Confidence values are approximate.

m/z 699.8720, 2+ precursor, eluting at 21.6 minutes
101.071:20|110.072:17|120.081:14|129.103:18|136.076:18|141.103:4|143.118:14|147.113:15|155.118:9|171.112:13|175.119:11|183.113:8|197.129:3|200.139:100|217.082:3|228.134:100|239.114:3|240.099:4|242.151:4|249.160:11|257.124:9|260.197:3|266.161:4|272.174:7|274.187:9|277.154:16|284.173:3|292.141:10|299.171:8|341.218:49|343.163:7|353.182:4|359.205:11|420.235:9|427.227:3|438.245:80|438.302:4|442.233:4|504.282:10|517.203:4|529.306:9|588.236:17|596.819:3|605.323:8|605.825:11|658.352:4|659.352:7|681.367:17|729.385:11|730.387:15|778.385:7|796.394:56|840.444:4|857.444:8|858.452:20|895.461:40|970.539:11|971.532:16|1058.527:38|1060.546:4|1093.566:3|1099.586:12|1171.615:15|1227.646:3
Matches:
* NIIYVN(+0.98)GSVPGHK (confidence 99%)
Mods: deamidation on N6
Formula: C63H99N17O19
Precursor error: -0.6 ppm
From protein: Large ribosomal subunit protein uL3m (MRPL3, P09001)
Position in protein: 281-293
Protein's organism: Homo sapiens
Fragment matches:
101.071:20 [unknown]|110.072:17 [imm H]|120.081:14 [unknown]|129.103:18 [y1-H2O]|136.076:18 [imm Y]|141.103:4 [unknown]|143.118:14 [unknown]|147.113:15 [y1]|155.118:9 [unknown]|171.112:13 [unknown]|175.119:11 [unknown]|183.113:8 [unknown]|197.129:3 [int VP]|200.139:100 [a2]|217.082:3 [unknown]|228.134:100 [b2]|239.114:3 [unknown]|240.099:4 [unknown]|242.151:4 [unknown]|249.160:11 [int IY-CO]|257.124:9 [unknown]|260.197:3 [unknown]|266.161:4 [y2-H2O]|272.174:7 [unknown]|274.187:9 [unknown]|277.154:16 [int IY]|284.173:3 [y2]|292.141:10 [int PGH]|299.171:8 [unknown]|341.218:49 [b3]|343.163:7 [unknown]|353.182:4 [unknown]|359.205:11 [unknown]|420.235:9 [y4-H2O]|427.227:3 [unknown]|438.245:80 [y4]|438.302:4 [unknown]|442.233:4 [unknown]|504.282:10 [b4]|517.203:4 [unknown]|529.306:9 [unknown]|588.236:17 [unknown]|596.819:3 [unknown]|605.323:8 [unknown]|605.825:11 [unknown]|658.352:4 [unknown]|659.352:7 [unknown]|681.367:17 [y7]|729.385:11 [unknown]|730.387:15 [unknown]|778.385:7 [y8-H2O]|796.394:56 [y8]|840.444:4 [unknown]|857.444:8 [unknown]|858.452:20 [unknown]|895.461:40 [y9]|970.539:11 [unknown]|971.532:16 [unknown]|1058.527:38 [y10]|1060.546:4 [unknown]|1093.566:3 [unknown]|1099.586:12 [unknown]|1171.615:15 [y11]|1227.646:3 [unknown]

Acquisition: The origin of the sample is Homo sapiens. The sample: run type: fraction series; strain: Hep3B; material: cells; health: hepatocellular carcinoma; method: Q Exactive, data-dependent LC-MS/MS; fraction: fraction 3. These are HCD spectra.